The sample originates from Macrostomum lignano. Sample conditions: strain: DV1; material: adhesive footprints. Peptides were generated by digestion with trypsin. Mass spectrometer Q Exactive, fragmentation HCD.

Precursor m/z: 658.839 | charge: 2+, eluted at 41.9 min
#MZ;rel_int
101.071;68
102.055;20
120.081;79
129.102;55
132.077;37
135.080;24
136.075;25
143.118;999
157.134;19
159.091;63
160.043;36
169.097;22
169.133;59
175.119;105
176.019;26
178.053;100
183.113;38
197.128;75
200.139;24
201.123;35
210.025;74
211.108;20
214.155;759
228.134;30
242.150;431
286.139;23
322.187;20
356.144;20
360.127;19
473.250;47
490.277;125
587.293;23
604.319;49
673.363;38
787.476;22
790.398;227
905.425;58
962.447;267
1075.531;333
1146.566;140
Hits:
  (cam)-LALGDWNPAFR 85%
Modified residues: carbamidomethylation on the N-terminus | Bonds covered: 9 of 10 | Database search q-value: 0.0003 | Measured neutral mass: 1315.663 Da
Peaks accounted for: {"143.118": "a1", "214.155": "a2", "242.150": "b2", "1075.531": "y9", "962.447": "y8", "790.398": "y6", "1146.566": "y10", "490.277": "y4", "175.119": "y1", "120.081": "immonium F", "159.091": "immonium W", "905.425": "y7", "604.319": "y5", "473.250": "y4-NH3", "286.139": "internal-LGD", "587.293": "y5-NH3", "169.097": "internal-PA", "322.187": "y2"}